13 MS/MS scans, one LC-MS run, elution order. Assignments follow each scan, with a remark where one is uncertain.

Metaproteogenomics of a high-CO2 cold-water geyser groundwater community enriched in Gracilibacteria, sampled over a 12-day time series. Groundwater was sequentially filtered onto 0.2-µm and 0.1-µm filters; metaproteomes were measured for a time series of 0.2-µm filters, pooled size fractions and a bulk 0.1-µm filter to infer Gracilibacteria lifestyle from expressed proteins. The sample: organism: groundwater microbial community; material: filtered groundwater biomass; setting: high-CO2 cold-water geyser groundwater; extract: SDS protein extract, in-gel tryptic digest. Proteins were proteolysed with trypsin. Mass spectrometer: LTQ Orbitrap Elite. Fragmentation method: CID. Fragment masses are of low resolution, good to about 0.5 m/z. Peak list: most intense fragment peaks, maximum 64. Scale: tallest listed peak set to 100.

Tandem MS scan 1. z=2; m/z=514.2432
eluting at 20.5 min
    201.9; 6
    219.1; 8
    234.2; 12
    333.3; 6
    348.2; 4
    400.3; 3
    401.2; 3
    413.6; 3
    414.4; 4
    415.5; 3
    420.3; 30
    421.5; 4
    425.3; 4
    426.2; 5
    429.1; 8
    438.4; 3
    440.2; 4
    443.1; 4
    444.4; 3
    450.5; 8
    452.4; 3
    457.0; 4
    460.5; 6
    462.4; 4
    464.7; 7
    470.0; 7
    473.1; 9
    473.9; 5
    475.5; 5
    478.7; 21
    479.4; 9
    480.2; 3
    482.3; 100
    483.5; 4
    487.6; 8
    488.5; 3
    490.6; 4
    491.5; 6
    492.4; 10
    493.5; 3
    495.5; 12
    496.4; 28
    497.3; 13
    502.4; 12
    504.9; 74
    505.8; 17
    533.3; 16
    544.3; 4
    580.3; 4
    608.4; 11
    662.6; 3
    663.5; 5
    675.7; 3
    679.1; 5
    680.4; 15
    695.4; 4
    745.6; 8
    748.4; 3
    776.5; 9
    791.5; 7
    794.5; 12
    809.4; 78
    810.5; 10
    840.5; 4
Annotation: 809.4 is y_7, 504.9 is parent-18^2+, 420.3 is y_4, 478.7 is y_8^2+, 533.3 is y_5, 680.4 is y_6, 234.2 is y_2, 794.5 is b_7, 608.4 is b_5, 810.5 is y_7 isotope, 776.5 is b_7-18, 219.1 is b_2, 791.5 is y_7-18, 333.3 is y_3, 348.2 is b_3, 695.4 is b_6, 421.5 is y_4 isotope
Candidate sequences:
- AM[+15.9949]EM[+15.9949]ISVSK - 99%
Intensity explained: 46%

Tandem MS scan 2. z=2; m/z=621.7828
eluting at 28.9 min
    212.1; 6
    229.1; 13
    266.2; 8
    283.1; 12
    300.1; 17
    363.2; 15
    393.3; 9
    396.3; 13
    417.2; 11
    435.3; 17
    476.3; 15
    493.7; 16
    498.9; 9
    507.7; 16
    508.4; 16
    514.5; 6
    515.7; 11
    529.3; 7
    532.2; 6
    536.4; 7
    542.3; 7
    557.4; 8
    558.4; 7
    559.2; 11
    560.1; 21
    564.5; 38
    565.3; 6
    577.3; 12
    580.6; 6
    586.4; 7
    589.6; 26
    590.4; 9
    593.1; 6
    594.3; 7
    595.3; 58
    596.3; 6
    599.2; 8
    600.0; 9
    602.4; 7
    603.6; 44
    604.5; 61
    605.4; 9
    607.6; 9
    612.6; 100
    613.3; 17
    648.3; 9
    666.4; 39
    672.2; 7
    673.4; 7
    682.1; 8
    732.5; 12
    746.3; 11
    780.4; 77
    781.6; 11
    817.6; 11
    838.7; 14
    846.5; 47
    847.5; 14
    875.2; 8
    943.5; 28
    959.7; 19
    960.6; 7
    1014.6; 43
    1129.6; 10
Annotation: 612.6 is parent-18^2+, 780.4 is y_7, 595.3 is y_5, 1014.6 is y_9, 666.4 is y_6, 943.5 is y_8, 560.1 is b_5-17, 435.3 is a_4, 300.1 is b_3, 229.1 is b_2, 577.3 is b_5, 781.6 is y_7 isotope, 559.2 is b_5-18, 1129.6 is y_10, 648.3 is b_6, 393.3 is y_3, 596.3 is y_5 isotope, 212.1 is b_2-17
Candidate sequences:
- IDAYNASDVM[+15.9949]K - 90%
Intensity explained: 44%

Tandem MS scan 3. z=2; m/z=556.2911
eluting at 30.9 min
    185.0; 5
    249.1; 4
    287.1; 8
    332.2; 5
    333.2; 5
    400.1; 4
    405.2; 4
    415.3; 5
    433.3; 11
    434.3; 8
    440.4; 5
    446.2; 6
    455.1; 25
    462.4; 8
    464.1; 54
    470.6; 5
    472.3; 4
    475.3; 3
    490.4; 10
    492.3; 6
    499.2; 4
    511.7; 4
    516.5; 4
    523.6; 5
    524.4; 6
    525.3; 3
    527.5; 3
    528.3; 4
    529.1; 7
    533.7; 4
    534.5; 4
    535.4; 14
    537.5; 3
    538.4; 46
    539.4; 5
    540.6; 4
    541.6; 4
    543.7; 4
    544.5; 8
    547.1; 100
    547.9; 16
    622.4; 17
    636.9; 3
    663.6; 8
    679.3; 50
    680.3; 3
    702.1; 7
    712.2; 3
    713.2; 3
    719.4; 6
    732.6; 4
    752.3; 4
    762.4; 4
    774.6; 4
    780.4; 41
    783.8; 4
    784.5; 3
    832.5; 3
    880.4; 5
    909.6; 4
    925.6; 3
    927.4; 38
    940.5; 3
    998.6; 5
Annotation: 547.1 is parent-18^2+, 464.1 is y_9^2+, 679.3 is y_7, 780.4 is y_8, 927.4 is y_9, 622.4 is y_6, 535.4 is y_5, 433.3 is b_4, 490.4 is b_5, 998.6 is y_10, 880.4 is b_9, 415.3 is b_4-18, 332.2 is b_3, 333.2 is y_3, 405.2 is a_4, 472.3 is b_5-18, 680.3 is y_7 isotope
Candidate sequences:
- IAFTGSTTTGR - 99%
Intensity explained: 56%

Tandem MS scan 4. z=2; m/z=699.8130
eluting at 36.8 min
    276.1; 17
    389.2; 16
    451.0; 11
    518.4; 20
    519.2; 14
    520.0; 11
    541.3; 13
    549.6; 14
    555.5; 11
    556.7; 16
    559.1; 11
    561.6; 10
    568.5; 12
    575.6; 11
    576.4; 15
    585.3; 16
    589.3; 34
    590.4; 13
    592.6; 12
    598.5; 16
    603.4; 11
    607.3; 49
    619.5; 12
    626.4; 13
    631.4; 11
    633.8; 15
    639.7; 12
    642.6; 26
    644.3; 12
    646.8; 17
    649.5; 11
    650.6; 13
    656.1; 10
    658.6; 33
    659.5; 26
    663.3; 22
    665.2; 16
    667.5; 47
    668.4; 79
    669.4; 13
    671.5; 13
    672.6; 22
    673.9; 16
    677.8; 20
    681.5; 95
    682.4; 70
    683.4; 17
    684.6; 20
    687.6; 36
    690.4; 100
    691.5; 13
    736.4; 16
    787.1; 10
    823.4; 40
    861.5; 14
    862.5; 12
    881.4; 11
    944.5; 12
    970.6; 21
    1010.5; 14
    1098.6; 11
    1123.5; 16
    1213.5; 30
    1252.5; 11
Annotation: 690.4 is parent-18^2+, 607.3 is y_10^2+, 823.4 is y_7, 589.3 is y_5, 1213.5 is y_10, 663.3 is b_6, 970.6 is y_8, 518.4 is y_4, 276.1 is y_2, 389.2 is y_3, 736.4 is y_6, 1123.5 is b_10, 576.4 is b_5, 1010.5 is b_9, 590.4 is y_5 isotope, 1252.5 is b_11, 559.1 is b_5-17, 881.4 is b_8, 1098.6 is y_9
Candidate sequences:
- NADQM[+15.9949]SFAEIEK - 99%
Intensity explained: 34%

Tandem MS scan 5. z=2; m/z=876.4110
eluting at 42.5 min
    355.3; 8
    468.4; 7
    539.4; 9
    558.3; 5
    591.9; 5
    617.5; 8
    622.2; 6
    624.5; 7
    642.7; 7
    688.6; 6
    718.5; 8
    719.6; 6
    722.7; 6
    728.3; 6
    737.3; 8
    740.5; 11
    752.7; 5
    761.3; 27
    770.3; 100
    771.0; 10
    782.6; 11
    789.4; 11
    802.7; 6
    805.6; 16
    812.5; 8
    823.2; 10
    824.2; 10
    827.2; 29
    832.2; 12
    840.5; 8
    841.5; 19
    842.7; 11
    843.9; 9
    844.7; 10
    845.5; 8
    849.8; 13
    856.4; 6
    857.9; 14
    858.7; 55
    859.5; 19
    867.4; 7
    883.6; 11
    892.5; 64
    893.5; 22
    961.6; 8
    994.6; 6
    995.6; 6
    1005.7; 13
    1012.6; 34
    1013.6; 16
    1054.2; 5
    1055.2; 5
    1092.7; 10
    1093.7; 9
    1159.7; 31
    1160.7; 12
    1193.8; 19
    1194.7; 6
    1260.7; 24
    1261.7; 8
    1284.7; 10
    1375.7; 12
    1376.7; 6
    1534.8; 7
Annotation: 770.3 is y_13^2+, 1012.6 is y_9, 1159.7 is y_10, 827.2 is y_14^2+, 1260.7 is y_11, 841.5 is a_7, 1013.6 is y_9 isotope, 1160.7 is y_10 isotope, 1375.7 is y_12, 740.5 is b_6, 782.6 is y_7, 883.6 is y_8, 1284.7 is b_11, 539.4 is y_5, 355.3 is y_3, 1261.7 is y_11 isotope, 1534.8 is b_13, 468.4 is y_4, 1376.7 is y_12 isotope, 688.6 is y_12^2+, 995.6 is y_9-17, 994.6 is y_9-18
Candidate sequences:
- VNYDTFETNEALHAK - 99%
Intensity explained: 43%

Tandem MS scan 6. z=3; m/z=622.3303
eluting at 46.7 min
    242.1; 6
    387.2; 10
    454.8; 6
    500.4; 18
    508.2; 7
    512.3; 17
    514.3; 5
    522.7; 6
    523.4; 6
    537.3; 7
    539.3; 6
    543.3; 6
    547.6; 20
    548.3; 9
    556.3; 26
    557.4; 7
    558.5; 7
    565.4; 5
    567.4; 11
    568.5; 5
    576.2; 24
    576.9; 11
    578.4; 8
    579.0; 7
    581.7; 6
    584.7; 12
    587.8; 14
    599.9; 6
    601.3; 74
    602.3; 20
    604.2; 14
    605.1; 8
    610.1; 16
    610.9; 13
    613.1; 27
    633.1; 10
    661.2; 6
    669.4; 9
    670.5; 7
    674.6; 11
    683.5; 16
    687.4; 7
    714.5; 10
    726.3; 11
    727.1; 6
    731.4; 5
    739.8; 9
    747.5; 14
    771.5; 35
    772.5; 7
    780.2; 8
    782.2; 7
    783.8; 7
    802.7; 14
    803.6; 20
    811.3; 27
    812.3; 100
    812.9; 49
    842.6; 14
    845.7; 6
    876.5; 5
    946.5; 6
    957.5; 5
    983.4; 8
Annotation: 812.3 is y_15^2+, 601.3 is y_5, 771.5 is y_7, 576.2 is b_11^2+, 602.3 is y_5 isotope, 547.6 is b_10^2+, 803.6 is y_15-18^2+, 500.4 is y_4, 512.3 is b_9^2+, 683.5 is b_13^2+, 842.6 is y_8, 567.4 is b_11-18^2+, 726.3 is y_13^2+, 387.2 is y_3, 633.1 is b_12^2+, 714.5 is y_6, 669.4 is y_12^2+, 739.8 is b_14^2+, 780.2 is b_7, 772.5 is y_7 isotope, 783.8 is y_14^2+, 454.8 is b_8^2+, 543.3 is y_10^2+, 242.1 is b_2, 957.5 is y_9, 876.5 is y_16^2+
Candidate sequences:
- LKGDNHDQDAGITIVLR - 90%
Intensity explained: 54%

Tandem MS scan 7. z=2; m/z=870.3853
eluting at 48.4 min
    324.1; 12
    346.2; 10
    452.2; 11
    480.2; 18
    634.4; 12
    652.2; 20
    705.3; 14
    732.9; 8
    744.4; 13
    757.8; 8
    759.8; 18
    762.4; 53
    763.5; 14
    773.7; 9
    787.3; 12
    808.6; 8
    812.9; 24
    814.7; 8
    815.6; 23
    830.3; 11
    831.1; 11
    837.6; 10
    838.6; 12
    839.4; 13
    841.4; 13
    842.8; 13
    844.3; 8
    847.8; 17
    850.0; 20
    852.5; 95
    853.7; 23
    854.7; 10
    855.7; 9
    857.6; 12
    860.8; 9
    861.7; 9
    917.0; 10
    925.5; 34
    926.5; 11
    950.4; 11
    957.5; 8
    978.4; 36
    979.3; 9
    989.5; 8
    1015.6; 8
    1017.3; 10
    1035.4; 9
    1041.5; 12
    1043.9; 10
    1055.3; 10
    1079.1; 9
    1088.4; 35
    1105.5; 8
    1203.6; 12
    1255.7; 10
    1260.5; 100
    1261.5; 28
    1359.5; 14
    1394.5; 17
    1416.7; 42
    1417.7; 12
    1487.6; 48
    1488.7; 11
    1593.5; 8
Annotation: 1260.5 is y_11, 762.4 is y_7, 1487.6 is y_14, 1416.7 is y_13, 978.4 is b_9, 1088.4 is y_9, 925.5 is y_8, 1261.5 is y_11 isotope, 812.9 is y_15^2+, 652.2 is b_7, 480.2 is b_5, 1394.5 is b_13, 705.3 is y_6, 763.5 is y_7 isotope, 1359.5 is y_12, 744.4 is y_14^2+ or y_7-18, 324.1 is b_3, 1417.7 is y_13 isotope, 787.3 is a_8, 1203.6 is y_10, 926.5 is y_8 isotope, 1488.7 is y_14 isotope, 950.4 is a_9, 452.2 is a_5, 1017.3 is b_10-18, 346.2 is y_3, 979.3 is b_9 isotope, 1035.4 is b_10
Candidate sequences:
- DHAGVGDYYGPFDAQK - 99%
Intensity explained: 57%

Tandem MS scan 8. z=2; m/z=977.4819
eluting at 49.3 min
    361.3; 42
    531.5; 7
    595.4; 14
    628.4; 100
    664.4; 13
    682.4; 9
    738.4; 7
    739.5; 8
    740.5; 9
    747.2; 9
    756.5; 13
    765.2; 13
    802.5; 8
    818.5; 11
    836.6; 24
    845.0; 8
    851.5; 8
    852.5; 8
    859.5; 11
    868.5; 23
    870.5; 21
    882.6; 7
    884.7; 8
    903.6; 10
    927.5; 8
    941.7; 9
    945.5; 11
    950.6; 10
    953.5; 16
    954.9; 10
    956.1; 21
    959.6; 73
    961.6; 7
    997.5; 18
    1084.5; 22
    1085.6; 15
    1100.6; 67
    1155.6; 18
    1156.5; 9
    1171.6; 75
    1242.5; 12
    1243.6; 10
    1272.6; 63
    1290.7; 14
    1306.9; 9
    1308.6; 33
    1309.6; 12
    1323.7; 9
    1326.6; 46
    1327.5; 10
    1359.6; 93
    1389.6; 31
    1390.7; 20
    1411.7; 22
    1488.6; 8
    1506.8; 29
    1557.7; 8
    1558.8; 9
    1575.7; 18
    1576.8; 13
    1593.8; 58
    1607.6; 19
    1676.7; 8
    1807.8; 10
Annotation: 628.4 is y_6, 1359.6 is y_13, 1171.6 is y_11, 1100.6 is y_10, 1272.6 is y_12, 1593.8 is b_15, 1326.6 is b_12, 361.3 is y_3, 1308.6 is b_12-18, 1506.8 is y_14, 836.6 is b_8-18, 868.5 is y_16^2+, 1084.5 is b_10, 870.5 is y_8, 1575.7 is b_15-18, 1085.6 is b_10 isotope, 595.4 is b_5, 1576.8 is b_15-18 isotope, 664.4 is b_6-18, 765.2 is b_7-18, 756.5 is y_7, 859.5 is y_16-18^2+, 1807.8 is b_17, 1327.5 is b_12 isotope, 682.4 is b_6, 852.5 is y_8-18, 739.5 is y_7-17, 1488.6 is y_14-18, 1676.7 is b_16-18, 531.5 is y_5, 738.4 is y_7-18
Candidate sequences:
- FAQTFSTADDNQPAVTIK - 99%
Intensity explained: 66%

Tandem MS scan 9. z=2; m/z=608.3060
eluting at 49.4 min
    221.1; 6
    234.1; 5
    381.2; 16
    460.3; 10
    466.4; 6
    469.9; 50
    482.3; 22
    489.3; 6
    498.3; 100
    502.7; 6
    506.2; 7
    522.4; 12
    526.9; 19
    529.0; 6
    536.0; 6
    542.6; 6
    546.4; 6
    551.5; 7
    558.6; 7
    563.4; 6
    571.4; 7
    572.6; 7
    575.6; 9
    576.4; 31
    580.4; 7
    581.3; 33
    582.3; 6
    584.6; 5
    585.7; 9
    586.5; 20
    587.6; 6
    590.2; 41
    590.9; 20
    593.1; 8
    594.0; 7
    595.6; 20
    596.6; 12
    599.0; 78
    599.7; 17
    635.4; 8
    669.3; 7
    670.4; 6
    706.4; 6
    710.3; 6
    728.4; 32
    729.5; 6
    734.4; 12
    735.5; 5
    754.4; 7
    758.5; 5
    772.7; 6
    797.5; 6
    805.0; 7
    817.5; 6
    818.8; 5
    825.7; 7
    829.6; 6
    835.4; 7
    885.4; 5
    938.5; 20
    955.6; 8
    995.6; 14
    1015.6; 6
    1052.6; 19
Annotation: 498.3 is y_9^2+, 599.0 is parent-18^2+, 469.9 is y_8^2+, 581.3 is y_5, 728.4 is y_6, 482.3 is y_4, 938.5 is y_8, 1052.6 is y_10, 526.9 is y_10^2+, 381.2 is y_3, 995.6 is y_9, 734.4 is b_7, 460.3 is a_5, 635.4 is b_6, 835.4 is b_8, 221.1 is b_2, 563.4 is y_5-18, 710.3 is y_6-18, 582.3 is y_5 isotope, 729.5 is y_6 isotope, 234.1 is y_2, 735.5 is b_7 isotope
Candidate sequences:
- YGGPIM[+15.9949]VTFSK - 99%
Intensity explained: 55%

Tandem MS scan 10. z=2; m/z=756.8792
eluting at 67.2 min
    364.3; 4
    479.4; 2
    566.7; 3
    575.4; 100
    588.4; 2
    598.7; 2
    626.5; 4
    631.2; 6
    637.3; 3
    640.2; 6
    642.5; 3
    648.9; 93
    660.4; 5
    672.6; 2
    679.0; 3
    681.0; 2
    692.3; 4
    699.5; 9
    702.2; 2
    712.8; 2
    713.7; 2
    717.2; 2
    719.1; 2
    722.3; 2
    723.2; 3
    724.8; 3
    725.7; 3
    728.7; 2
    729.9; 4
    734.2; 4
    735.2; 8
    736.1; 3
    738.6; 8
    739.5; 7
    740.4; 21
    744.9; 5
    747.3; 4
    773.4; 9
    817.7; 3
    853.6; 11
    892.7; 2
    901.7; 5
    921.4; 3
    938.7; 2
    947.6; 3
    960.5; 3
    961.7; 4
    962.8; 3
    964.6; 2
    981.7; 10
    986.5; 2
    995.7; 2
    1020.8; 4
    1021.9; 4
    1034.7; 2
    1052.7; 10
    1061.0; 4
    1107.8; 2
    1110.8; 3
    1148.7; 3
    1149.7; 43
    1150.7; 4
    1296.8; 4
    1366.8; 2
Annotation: 575.4 is y_10^2+, 648.9 is y_11^2+, 1149.7 is y_10, 740.4 is y_6, 853.6 is y_7, 981.7 is y_8, 1052.7 is y_9, 773.4 is b_7, 660.4 is b_6, 626.5 is y_5, 1150.7 is y_10 isotope, 364.3 is b_3, 1296.8 is y_11, 1148.7 is b_10, 642.5 is b_6-18, 1366.8 is b_12, 964.6 is y_8-17, 479.4 is y_4
Candidate sequences:
- SEFPAQINFNFAK - 99%
Intensity explained: 67%

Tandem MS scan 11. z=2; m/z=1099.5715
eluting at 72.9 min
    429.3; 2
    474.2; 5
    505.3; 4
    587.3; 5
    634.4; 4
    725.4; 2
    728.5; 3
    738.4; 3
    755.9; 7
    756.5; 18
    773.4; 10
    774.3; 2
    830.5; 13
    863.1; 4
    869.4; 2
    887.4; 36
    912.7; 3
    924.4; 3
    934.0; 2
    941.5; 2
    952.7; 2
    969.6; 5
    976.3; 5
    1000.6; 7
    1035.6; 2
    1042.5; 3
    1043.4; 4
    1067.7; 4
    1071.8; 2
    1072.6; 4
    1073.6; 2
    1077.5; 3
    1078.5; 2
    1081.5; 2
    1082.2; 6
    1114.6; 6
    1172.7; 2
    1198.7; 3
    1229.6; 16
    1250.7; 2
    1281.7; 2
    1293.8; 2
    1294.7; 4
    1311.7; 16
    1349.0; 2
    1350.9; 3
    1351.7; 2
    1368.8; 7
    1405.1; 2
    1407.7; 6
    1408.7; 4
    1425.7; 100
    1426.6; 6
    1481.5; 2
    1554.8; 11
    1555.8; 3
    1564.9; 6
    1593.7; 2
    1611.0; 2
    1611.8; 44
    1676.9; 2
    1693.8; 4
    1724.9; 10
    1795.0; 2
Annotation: 1425.7 is y_13, 1611.8 is y_15, 887.4 is y_8, 756.5 is b_7-17, 1311.7 is b_12, 1229.6 is y_11, 830.5 is y_7, 1554.8 is y_14, 1724.9 is y_16, 773.4 is b_7, 1368.8 is b_13, 1000.6 is y_9, 1426.6 is y_13 isotope, 1114.6 is y_10, 1407.7 is y_13-18, 1564.9 is b_15, 587.3 is b_5, 969.6 is b_9, 474.2 is b_4, 863.1 is y_16^2+, 505.3 is y_4, 1294.7 is b_12-17, 634.4 is y_5, 1693.8 is b_16, 1198.7 is b_11, 1555.8 is y_14 isotope, 912.7 is y_17^2+, 1293.8 is b_12-18, 869.4 is y_8-18, 774.3 is b_7 isotope, 941.5 is a_9, 1795.0 is b_17, 1676.9 is b_16-17, 1593.7 is y_15-18
Candidate sequences:
- IFNVLGEPVDNLGPVETEQK - 99%
Intensity explained: 81%

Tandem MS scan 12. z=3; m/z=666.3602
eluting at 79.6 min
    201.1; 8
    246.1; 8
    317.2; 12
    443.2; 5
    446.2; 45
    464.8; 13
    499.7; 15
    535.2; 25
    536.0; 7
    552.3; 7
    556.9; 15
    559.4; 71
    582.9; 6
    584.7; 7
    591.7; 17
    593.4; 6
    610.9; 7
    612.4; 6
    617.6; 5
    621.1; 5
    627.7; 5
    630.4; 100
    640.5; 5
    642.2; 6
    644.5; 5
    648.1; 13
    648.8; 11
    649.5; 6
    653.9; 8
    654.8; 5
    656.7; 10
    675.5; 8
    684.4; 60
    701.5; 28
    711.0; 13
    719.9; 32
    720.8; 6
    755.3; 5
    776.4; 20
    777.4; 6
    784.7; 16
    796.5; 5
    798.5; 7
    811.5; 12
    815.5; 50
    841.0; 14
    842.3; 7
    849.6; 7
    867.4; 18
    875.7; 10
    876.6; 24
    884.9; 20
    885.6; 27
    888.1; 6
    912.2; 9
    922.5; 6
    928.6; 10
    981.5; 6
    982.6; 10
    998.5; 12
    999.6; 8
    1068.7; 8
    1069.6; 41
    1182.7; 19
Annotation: 630.4 is y_6, 559.4 is y_5, 684.4 is b_13^2+, 815.5 is y_8, 446.2 is y_4, 1069.6 is b_10, 719.9 is b_14^2+, 701.5 is y_7, 884.9 is y_17^2+, 1182.7 is b_11, 867.4 is b_8-18, 591.7 is b_11^2+, 556.9 is y_11^2+, 464.8 is y_9^2+, 711.0 is b_14-18^2+, 317.2 is y_3, 998.5 is b_9, 648.8 is b_12^2+, 928.6 is y_9, 982.6 is y_10-17, 912.2 is b_18^2+, 201.1 is a_2, 675.5 is b_13-18^2+, 246.1 is y_2, 798.5 is y_8-17, 849.6 is y_16^2+, 582.9 is b_11-18^2+, 612.4 is y_6-18, 755.3 is b_7-17
Candidate sequences:
- DIAEQTNLLALNAAIEAAR - 80%
- EIADQTNLLALNAAIEAAR - 15%

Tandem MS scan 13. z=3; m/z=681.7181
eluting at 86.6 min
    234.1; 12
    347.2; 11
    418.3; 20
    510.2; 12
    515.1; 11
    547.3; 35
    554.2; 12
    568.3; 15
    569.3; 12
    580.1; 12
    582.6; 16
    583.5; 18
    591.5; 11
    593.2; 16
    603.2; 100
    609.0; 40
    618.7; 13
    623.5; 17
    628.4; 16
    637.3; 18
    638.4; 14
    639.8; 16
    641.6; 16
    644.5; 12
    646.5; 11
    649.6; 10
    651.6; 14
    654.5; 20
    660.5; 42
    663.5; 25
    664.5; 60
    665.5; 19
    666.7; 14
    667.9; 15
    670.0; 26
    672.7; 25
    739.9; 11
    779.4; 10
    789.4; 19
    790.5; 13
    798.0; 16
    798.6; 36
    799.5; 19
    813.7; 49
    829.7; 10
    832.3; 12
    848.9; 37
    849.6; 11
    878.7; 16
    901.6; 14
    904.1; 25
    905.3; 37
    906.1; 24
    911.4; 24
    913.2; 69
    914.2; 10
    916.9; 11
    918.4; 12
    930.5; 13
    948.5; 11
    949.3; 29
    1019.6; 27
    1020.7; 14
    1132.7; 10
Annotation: 913.2 is y_18^2+, 813.7 is b_16^2+, 660.5 is y_6, 905.3 is b_18^2+, 848.9 is b_17^2+, 798.6 is b_9, 547.3 is y_5, 1019.6 is y_9, 911.4 is b_10, 418.3 is y_4, 799.5 is b_9 isotope, 789.4 is y_7, 623.5 is y_11^2+, 628.4 is b_7, 901.6 is y_8-17, 1020.7 is y_9 isotope, 234.1 is y_2, 918.4 is y_8, 948.5 is y_19^2+, 347.2 is y_3, 779.4 is y_15^2+, 1132.7 is y_10
Candidate sequences:
- FAPVAAAGILLTEELEALSK - 99%
Intensity explained: 40%